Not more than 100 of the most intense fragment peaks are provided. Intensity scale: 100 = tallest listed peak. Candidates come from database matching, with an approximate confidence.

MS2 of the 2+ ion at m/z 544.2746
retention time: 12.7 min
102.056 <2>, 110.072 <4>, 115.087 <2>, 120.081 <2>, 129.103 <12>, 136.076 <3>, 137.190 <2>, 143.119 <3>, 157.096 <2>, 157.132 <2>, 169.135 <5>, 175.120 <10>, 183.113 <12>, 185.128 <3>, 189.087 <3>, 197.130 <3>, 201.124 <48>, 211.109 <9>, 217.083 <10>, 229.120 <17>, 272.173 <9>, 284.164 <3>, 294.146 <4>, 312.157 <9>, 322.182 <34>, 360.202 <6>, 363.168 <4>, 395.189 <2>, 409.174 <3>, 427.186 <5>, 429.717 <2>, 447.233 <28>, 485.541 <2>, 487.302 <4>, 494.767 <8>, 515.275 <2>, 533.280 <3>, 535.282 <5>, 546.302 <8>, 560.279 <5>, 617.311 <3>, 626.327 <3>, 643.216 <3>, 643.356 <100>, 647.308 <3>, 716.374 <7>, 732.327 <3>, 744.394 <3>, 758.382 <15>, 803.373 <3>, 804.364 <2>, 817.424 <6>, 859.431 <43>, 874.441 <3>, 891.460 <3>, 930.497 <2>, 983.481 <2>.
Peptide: EVTDPVSGQR
Estimated probability: 99%
PTMs: none; Molecular formula: C44H74N14O18; Calculated monoisotopic mass: 1086.5306 Da; Precursor error: +3.8 ppm; Matched intensity: 72%; Cleavages seen: 7 of 9; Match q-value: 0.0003; From protein: histidine kinase (C3Y92_14775, A0A4P6I3F7); Precursor neutral mass: 1086.535 Da
Assigned peaks: [(175.12, "y1 +R"), (360.20, "y3 +GQ"), (447.23, "y4 +S"), (546.30, "y5 +V"), (643.36, "y6 +P"), (322.18, "y6++"), (758.38, "y7 +D"), (859.43, "y8 +T"), (229.12, "b2 +EV"), (626.33, "y6-NH3"), (211.11, "b2-H2O"), (312.16, "b3-H2O"), (427.19, "b4-H2O"), (102.06, "a1"), (201.12, "a2"), (169.14, "int(PV-CO)"), (189.09, "int(TD-CO)"), (197.13, "int(PV)"), (217.08, "int(TD)"), (284.16, "int(PVS)")]

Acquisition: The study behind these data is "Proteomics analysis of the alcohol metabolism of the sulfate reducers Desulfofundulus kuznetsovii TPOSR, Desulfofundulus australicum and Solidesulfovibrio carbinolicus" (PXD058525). The peptides result from digestion with trypsin. The fragmentation method was HCD, and the measurements were made on Orbitrap Exploris 480.